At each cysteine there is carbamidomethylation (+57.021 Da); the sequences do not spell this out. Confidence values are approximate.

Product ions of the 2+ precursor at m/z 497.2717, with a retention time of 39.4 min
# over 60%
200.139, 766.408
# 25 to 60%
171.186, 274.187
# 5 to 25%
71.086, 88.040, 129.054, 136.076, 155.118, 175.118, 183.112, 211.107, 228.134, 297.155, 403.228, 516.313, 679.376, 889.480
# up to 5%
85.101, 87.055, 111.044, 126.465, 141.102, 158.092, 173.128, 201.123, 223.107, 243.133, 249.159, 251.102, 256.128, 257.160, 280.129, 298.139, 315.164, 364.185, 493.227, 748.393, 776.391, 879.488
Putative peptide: NLSYLEVR - 0.99
Molecular formula: C44H72N12O14 | Mass error: -0.2 ppm
Peak annotations: 87.055 is a1 | 136.076 is immonium Y | 158.092 is y1-NH3 | 173.128 is int LS-CO | 175.118 is y1 | 183.112 is int LS-H2O | 200.139 is a2 | 201.123 is int LS | 211.107 is b2-NH3 | 223.107 is int SY-CO | 228.134 is b2 | 243.133 is int LE | 251.102 is int SY | 257.160 is y2-NH3 | 274.187 is y2 | 297.155 is b3-H2O | 298.139 is b3-NH3 | 315.164 is b3 | 364.185 is int LSY | 403.228 is y3 | 493.227 is int SYLE | 516.313 is y4 | 679.376 is y5 | 748.393 is y6-H2O | 766.408 is y6 | 879.488 is y7

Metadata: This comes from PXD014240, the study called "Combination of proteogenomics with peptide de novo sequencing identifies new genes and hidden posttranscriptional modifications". Sample organism: Sordaria macrospora. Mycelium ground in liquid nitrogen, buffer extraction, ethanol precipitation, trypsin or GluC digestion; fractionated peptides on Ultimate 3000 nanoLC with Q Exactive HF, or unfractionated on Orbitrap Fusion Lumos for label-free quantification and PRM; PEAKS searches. Sample conditions: strain: R19027 (wild type); genotype: wild type; genome: PRJNA391581; material: mycelium; time: 7 days; medium: BMM liquid medium; method: trypsin digestion, pH 8. Protease for the digest: trypsin.